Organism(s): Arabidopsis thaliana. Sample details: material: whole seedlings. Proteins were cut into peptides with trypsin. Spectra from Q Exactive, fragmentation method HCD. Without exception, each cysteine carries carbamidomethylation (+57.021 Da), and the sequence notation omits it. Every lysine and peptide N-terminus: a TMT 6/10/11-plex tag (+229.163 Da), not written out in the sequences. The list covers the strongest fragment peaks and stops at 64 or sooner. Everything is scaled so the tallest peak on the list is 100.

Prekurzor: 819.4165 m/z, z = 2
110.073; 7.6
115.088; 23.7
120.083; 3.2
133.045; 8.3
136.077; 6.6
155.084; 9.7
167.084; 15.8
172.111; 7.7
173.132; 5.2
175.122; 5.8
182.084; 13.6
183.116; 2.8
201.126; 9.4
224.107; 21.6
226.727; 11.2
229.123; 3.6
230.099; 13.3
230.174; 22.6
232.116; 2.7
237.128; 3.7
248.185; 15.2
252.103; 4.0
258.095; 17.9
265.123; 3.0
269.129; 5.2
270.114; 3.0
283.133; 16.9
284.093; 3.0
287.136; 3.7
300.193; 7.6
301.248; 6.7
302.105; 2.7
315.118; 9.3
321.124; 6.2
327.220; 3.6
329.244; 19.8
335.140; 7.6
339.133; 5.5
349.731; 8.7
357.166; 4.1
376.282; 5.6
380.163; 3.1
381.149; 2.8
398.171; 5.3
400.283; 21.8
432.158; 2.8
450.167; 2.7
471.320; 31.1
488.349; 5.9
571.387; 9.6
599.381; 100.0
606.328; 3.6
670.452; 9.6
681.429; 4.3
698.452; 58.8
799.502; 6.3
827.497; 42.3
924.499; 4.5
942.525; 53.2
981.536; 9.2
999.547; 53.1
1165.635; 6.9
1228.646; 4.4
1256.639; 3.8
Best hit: VAAQVEDGPCVTY (almost certain)
Modified residues: only the fixed ones
Elemental formula: C68[13C]4H113N16[15N]O24S
Calculated monoisotopic mass: 1636.7970 Da
Error: +13.1 ppm
Bonds covered: 11 of 12
Measured neutral mass: 1636.818 Da
Order not fixed by the main ion series: P9-C10
Fragment ions:
110.073; 7.6 [none]
115.088; 23.7 [none]
120.083; 3.2 [none]
133.045; 8.3 [imm C(cam)]
136.077; 6.6 [imm Y]
155.084; 9.7 [int(GP)]
167.084; 15.8 [none]
172.111; 7.7 [none]
173.132; 5.2 [int(VT-CO)]
175.122; 5.8 [none]
182.084; 13.6 [y1]
183.116; 2.8 [int(VT-H2O)]
201.126; 9.4 [int(VT)]
224.107; 21.6 [none]
226.727; 11.2 [none]
229.123; 3.6 [int(VE)]
230.099; 13.3 [int(PC-CO)]
230.174; 22.6 [cleaved tag]
232.116; 2.7 [none]
237.128; 3.7 [none]
248.185; 15.2 [none]
252.103; 4.0 [none]
258.095; 17.9 [int(PC)]
265.123; 3.0 [y2-H2O]
269.129; 5.2 [none]
270.114; 3.0 [int(DGP)]
283.133; 16.9 [y2]
284.093; 3.0 [int(EDG-H2O)]
287.136; 3.7 [none]
300.193; 7.6 [none]
301.248; 6.7 [a1]
302.105; 2.7 [int(EDG)]
315.118; 9.3 [int(GPC)]
321.124; 6.2 [none]
327.220; 3.6 [none]
329.244; 19.8 [b1]
335.140; 7.6 [none]
339.133; 5.5 [none]
349.731; 8.7 [none]
357.166; 4.1 [int(PCV)]
376.282; 5.6 [none]
380.163; 3.1 [none]
381.149; 2.8 [none]
398.171; 5.3 [none]
400.283; 21.8 [b2]
432.158; 2.8 [none]
450.167; 2.7 [none]
471.320; 31.1 [b3]
488.349; 5.9 [none]
571.387; 9.6 [a4]
599.381; 100.0 [b4]
606.328; 3.6 [none]
670.452; 9.6 [a5]
681.429; 4.3 [b5-NH3]
698.452; 58.8 [b5]
799.502; 6.3 [a6]
827.497; 42.3 [b6]
924.499; 4.5 [none]
942.525; 53.2 [b7]
981.536; 9.2 [b8-H2O]
999.547; 53.1 [b8]
1165.635; 6.9 [none]
1228.646; 4.4 [a10]
1256.639; 3.8 [b10]